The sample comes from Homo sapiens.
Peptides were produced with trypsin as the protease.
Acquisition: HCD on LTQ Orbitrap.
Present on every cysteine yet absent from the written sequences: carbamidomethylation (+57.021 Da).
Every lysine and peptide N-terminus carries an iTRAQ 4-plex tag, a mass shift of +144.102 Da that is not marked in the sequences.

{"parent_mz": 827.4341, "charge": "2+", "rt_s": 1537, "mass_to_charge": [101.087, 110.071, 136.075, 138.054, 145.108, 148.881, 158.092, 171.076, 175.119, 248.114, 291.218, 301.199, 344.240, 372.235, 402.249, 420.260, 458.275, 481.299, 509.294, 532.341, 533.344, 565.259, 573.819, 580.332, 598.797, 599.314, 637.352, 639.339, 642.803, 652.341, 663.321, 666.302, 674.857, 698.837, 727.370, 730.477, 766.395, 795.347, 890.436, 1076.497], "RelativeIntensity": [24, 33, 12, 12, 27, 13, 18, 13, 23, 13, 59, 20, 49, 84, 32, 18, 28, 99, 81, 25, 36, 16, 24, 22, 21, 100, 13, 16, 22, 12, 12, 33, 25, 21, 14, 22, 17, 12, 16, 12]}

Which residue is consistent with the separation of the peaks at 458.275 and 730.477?
The peaks are 272.202 apart, matching lysine (K) with an iTRAQ 4-plex tag with residue mass 272.197.

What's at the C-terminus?
Arginine, i.e. R.

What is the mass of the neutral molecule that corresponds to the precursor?
First m/z − 1.00728, then × 2: 1652.854 Da.

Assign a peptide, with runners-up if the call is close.
LAEKEETGMAMR (very high, 99%)

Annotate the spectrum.
whole tag = 145.108, y1-17 = 158.092, y1 = 175.119, b3 = 458.275, y5 = 565.259, b8(2+) = 573.819, y9(2+) = 598.797, b9(2+) = 639.339, y10(2+) = 663.321, y6 = 666.302, b10(2+) = 674.857, y11(2+) = 698.837, b4 = 730.477, y7 = 795.347